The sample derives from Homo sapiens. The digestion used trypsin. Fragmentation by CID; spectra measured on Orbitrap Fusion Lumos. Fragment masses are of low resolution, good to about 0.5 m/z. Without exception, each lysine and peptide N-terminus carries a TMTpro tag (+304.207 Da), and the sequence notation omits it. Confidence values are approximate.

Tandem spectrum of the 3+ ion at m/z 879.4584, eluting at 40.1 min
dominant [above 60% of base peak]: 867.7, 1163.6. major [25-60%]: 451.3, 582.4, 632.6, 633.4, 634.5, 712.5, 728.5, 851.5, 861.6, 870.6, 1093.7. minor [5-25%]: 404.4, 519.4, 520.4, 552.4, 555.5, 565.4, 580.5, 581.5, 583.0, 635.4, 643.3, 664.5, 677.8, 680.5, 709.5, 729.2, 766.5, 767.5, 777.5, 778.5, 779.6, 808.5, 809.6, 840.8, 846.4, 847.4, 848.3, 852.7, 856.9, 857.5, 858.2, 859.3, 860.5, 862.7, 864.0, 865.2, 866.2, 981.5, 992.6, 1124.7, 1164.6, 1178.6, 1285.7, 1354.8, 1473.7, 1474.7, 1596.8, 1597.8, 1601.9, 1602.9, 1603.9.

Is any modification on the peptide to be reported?
No reportable modification.

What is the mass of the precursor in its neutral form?
From (m/z − 1.00728) × 3 we get 2635.353 Da.

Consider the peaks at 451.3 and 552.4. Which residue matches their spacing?
The distance between the peaks is 101.1, which fits the residue mass of threonine (T), 101.0.

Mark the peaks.
451.3 y1 +K
552.4 y2 +T
680.5 y3 +Q
1163.6 y7
582.4 y7++
870.6 y14++
565.4 b2 +LF
712.5 b3 +F
1285.7 b10
643.3 b10++
1473.7 b12 +ST
1093.7 b18++
728.5 b12-H2O++
1164.6 y7 isotope
1474.7 b12 isotope

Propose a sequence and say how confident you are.
LFFPSSSGSASTPQEEQTK
Certainty: almost certain

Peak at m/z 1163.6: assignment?
The ion y7 gives the peak at m/z 1163.6; it corresponds to the last 7 residues (PQEEQTK), charge 1+.